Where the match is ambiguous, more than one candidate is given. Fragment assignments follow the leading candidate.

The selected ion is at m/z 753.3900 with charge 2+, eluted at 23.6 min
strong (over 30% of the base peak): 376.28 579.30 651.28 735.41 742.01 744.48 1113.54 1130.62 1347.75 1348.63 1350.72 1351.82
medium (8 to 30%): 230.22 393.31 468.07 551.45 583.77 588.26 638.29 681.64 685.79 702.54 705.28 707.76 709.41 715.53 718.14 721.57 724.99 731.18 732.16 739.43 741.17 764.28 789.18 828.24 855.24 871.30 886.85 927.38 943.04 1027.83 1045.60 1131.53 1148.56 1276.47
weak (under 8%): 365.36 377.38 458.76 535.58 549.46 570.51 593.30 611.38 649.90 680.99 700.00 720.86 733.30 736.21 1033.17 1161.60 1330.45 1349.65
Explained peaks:
  376.28 y1 +K(+229.16)
  651.28 y3 +C(+57.02)D
  764.28 y4 +I
  927.38 y5 +Y
  1113.54 y7 +GE
  393.31 b1 +(+229.16)-Y
  579.30 b3 +GE
  855.24 b5 +YI
  1130.62 b7 +C(+57.02)D
  365.36 a1
  551.45 a3
  744.48 parent-H2O 2+
  377.38 y1 isotope
  1131.53 b7 isotope
ID: (+229.16)-YGEYIC(+57.02)DK(+229.16)
How sure: 0.99
Theoretical neutral mass: 1504.7638 Da
Precursor mass error: +1.1 ppm
Matched intensity: 41%
Cleavages seen: 5 of 7
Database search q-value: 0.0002
Observed mass: 1504.765 Da
Residues whose order the peaks leave open: G2-E3, C6-D7

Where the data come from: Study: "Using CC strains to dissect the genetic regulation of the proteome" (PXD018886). Species sampled: Mus musculus. Recorded for this sample: material: liver; strain: Collaborative Cross inbred strains (mixed); mixed: 10 Collaborative Cross mice of both sexes plus pooled reference channel. enzyme=trypsin. Spectra were recorded on Orbitrap Fusion Lumos using CID fragmentation. Fragment tolerance: 0.5 m/z.